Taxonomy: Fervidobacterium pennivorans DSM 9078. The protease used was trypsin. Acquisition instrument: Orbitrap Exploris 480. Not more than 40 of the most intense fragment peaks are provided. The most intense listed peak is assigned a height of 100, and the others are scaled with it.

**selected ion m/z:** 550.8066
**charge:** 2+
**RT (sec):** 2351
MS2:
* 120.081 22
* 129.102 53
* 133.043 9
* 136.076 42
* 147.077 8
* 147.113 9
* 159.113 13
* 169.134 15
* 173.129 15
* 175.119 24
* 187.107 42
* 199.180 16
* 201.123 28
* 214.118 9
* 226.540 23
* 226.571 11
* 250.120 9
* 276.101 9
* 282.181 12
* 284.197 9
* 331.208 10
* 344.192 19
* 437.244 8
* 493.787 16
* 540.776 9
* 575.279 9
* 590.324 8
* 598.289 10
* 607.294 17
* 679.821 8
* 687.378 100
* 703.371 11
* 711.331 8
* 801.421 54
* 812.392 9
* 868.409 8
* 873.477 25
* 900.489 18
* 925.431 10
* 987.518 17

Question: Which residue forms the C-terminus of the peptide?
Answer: Arginine, symbol R.

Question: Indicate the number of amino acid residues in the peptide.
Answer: The peptide has 10 residues.

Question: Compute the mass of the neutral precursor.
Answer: It is 1099.599 Da, since (m/z − 1.00728) × 2 gives that value.

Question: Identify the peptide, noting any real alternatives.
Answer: LSVNPSNTLR
Confidence: 99%

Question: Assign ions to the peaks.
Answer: 175.119 y1; 590.324 y5; 687.378 y6; 344.192 y6++; 801.421 y7; 900.489 y8; 987.518 y9; 201.123 b2; 282.181 b3-H2O; 173.129 a2

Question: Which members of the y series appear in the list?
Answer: y1, y5, y6, y7, y8 and y9.

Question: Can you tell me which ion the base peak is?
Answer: Assignment for m/z 687.378: y6, i.e. the last 6 residues (PSNTLR), charge 1+.